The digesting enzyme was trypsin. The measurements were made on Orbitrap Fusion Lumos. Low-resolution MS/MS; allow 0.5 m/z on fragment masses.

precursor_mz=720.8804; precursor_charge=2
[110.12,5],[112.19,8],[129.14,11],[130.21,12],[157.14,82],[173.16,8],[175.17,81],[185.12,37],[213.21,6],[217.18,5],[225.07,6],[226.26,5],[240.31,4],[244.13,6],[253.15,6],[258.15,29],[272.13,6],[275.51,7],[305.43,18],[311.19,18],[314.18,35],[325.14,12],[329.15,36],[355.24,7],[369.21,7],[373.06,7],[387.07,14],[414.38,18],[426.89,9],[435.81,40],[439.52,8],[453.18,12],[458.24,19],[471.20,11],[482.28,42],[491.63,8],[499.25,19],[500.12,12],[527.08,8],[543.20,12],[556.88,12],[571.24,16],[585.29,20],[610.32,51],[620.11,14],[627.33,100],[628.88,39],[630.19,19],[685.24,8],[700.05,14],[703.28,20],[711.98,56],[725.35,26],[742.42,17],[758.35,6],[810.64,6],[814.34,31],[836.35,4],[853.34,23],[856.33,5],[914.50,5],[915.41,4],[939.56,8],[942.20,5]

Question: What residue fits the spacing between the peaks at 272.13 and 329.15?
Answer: Peak-to-peak difference 57.02; matches glycine (G), residue mass 57.02.

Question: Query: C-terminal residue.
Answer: R, arginine.

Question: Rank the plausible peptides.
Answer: AISGLEQDQPARR (0.99)

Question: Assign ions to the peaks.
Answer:
157.14	a2
175.17	y1
185.12	b2
244.13	a3
272.13	b3
311.19	b4-H2O
314.18	y2-NH3
329.15	b4
426.89	y7-H2O^2
435.81	y7^2
482.28	y4-NH3
499.25	y4
556.88	y9^2
571.24	b6
585.29	y10^2
610.32	y5-NH3
627.33	y5
628.88	y11^2
685.24	y12^2
711.98	p-H2O^2
725.35	y6-NH3
742.42	y6
814.34	b8
914.50	a9

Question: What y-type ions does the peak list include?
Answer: y1, y4, y5, y6, y7, y9, y10, y11 and y12.

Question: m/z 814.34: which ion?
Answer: The identity of the m/z 814.34 peak is b8: the first 8 residues (AISGLEQD), charge 1+.

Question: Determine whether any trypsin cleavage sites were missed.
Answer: 1 missed, following R12.